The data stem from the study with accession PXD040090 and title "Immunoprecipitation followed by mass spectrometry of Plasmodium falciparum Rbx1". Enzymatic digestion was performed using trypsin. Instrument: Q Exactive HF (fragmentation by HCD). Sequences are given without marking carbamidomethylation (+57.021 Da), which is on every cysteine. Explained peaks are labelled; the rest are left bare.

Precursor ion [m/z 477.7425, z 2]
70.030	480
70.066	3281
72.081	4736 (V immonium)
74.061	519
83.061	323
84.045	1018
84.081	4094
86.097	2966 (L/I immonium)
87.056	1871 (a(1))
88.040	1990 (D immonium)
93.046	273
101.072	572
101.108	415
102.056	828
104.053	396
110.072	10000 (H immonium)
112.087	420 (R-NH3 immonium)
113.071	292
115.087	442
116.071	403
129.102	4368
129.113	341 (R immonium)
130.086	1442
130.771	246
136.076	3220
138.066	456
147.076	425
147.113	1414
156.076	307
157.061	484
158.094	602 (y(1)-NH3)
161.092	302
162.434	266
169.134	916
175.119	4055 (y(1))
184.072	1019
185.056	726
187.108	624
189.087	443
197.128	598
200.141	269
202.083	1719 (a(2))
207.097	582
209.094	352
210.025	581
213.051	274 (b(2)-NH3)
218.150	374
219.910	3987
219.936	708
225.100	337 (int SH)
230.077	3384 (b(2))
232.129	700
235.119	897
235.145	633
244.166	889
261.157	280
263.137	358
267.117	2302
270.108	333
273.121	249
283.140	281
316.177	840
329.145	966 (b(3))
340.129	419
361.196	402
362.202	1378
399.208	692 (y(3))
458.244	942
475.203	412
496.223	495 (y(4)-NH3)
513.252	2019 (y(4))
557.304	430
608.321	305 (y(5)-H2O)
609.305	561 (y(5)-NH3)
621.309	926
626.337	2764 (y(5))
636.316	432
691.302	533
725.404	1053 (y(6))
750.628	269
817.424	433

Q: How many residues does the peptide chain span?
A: Residues: 8.

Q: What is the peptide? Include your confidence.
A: NDVINSHR
Match probability: 0.99

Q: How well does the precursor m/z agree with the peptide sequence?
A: Using the theoretical m/z of 477.7412, one obtains an error of +2.7 ppm.